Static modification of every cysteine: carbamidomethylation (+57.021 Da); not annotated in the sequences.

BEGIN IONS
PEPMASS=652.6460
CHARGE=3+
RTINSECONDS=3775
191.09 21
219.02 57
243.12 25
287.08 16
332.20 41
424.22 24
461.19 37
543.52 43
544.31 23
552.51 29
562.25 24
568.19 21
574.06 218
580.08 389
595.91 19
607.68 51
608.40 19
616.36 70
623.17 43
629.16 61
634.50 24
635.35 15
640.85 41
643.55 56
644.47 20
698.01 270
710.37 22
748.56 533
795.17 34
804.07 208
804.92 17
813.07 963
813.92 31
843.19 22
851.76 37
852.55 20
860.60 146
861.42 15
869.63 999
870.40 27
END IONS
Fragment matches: 191.09 -> a(2), 219.02 -> b(2), 332.20 -> b(3), 424.22 -> y(7)²⁺, 461.19 -> b(4), 552.51 -> y(9)²⁺, 562.25 -> b(5), 574.06 -> y(14)-H2O³⁺, 580.08 -> y(14)³⁺, 616.36 -> y(10)²⁺, 698.01 -> y(11)²⁺, 710.37 -> y(6), 748.56 -> y(12)²⁺, 804.07 -> y(13)-H2O²⁺, 813.07 -> y(13)²⁺, 851.76 -> b(14)²⁺, 860.60 -> y(14)-H2O²⁺, 869.63 -> y(14)²⁺
Peptide call: AFIETYQQQHPDDEVK(+8)
Est. probability: 99%
Modifications: a heavy SILAC label on K16
Chemical formula: C80[13C]6H126N20[15N]2O30
Error: +0.5 ppm
Bond coverage: 9 of 15
Protein match: FMN-dependent NADH:quinone oxidoreductase (azoR, Q99X11)
Protein's organism: Staphylococcus aureus
Neutral mass: 1954.916 Da
Stretches of unproven order: A1-F2, P11-E14, V15-K16

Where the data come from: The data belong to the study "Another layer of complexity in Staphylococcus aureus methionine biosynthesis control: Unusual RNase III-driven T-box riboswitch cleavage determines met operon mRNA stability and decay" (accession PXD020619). The sample was sourced from Staphylococcus aureus subsp. aureus str. Newman. The peptides come from proteins digested with trypsin. For these spectra the fragmentation method was CID. Fragment m/z values are accurate only to about 0.5.